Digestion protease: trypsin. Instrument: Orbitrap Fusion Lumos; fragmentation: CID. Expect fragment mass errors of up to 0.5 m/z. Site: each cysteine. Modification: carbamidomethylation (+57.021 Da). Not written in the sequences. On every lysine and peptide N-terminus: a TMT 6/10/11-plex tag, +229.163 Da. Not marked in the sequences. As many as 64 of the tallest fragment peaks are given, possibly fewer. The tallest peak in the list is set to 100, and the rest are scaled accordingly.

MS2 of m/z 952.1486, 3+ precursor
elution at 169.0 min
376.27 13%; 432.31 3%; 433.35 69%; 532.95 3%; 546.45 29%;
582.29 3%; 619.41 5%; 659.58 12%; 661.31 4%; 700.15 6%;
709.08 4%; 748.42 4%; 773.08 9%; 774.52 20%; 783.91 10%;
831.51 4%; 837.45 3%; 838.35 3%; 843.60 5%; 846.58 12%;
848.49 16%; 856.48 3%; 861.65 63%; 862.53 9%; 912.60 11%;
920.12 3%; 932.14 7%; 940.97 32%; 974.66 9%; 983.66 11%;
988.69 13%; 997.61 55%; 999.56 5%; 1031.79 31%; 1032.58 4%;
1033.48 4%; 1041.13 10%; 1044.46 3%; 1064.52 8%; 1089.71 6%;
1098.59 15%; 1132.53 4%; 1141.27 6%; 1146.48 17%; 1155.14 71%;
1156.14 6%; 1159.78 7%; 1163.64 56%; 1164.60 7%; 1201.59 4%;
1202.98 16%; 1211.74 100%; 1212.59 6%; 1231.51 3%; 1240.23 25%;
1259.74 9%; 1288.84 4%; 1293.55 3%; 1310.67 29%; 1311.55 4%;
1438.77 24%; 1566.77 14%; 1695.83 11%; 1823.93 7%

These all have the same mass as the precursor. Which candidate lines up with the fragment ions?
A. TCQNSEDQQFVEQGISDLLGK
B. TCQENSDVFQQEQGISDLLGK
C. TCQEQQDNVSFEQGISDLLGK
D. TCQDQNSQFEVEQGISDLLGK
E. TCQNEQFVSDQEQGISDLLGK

Candidate B, TCQENSDVFQQEQGISDLLGK. Matched b and y fragment ions: 16 for A, 22 for B, 15 for C, 15 for D and 17 for E.

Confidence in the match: firm, 99%
Ions assigned: {"b19^2": 1211.74, "b18^2": 1155.14, "y2": 433.35, "y6": 861.65, "b8": 1163.64, "b14^2": 940.97, "y8": 1031.79, "y3": 546.45, "b9": 1310.67, "b20^2": 1240.23, "b10": 1438.77, "y5": 774.52, "b8-17 or b18-18^2": 1146.48, "b12^2": 848.49, "b17^2": 1098.59, "b11": 1566.77, "b15-18^2 or y16-17^2": 988.69, "y1": 376.27, "y4": 659.58, "y13^2": 846.58, "b12": 1695.83, "b13^2": 912.60, "b11^2": 783.91, "b16^2": 1041.13, "y7": 974.66, "y12^2": 773.08, "b7": 1064.52, "b8 iso1": 1164.60, "b13": 1823.93, "y9": 1159.78, "b14-18^2": 932.14, "y11-18^2": 700.15, "b17-18^2": 1089.71, "b3": 619.41, "y6-18": 843.60, "y10": 1288.84, "y11^2": 709.08, "b9 iso1": 1311.55, "b4": 748.42, "b8^2": 582.29, "b9-17": 1293.55}